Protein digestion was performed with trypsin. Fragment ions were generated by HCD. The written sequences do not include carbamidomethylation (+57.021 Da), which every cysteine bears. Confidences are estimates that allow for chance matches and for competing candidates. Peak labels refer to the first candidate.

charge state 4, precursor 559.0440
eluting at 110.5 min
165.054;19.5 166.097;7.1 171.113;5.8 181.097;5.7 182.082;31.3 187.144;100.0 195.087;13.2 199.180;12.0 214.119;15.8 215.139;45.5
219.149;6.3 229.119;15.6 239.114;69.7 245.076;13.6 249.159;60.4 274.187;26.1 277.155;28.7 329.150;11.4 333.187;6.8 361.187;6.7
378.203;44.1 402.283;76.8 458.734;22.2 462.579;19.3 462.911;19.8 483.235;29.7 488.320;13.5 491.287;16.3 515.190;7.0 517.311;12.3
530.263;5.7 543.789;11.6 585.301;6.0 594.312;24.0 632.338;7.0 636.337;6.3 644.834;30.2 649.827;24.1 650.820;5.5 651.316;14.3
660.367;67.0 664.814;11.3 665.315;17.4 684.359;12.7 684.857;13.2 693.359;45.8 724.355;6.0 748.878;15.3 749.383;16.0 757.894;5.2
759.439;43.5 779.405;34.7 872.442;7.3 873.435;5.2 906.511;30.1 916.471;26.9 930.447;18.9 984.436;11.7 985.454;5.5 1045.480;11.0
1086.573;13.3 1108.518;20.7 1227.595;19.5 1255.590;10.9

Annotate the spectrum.
402.283 (y3+ +VRK); 517.311 (y4+ +D); 632.338 (y5+ +D); 779.405 (y6+ +F); 916.471 (y7+ +H); 458.734 (y7++); 1086.573 (y9+ +GL); 543.789 (y9++); 594.312 (y10++ +T); 644.834 (y11++ +T); 693.359 (y12++ +P); 462.579 (y12+++); 757.894 (y13++ +E); 215.139 (b2+ +TL); 378.203 (b3+ +Y); 491.287 (b4+ +I); 585.301 (y10-H2O++); 684.359 (y12-H2O++); 684.857 (y12-NH3++); 748.878 (y13-H2O++); 187.144 (a2+); 171.113 (internal-GL); 229.119 (internal-LD); 245.076 (internal-DE); 249.159 (internal-LY-CO); 277.155 (internal-LY); 515.190 (internal-HFDD); 462.911 (y12+++ isotope); 749.383 (y13-H2O++ isotope)

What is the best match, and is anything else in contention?
TLYILDEPTTGLHFDDVRK [0.99]

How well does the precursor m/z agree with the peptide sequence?
Theory gives m/z 559.0429; the error is then +1.9 ppm.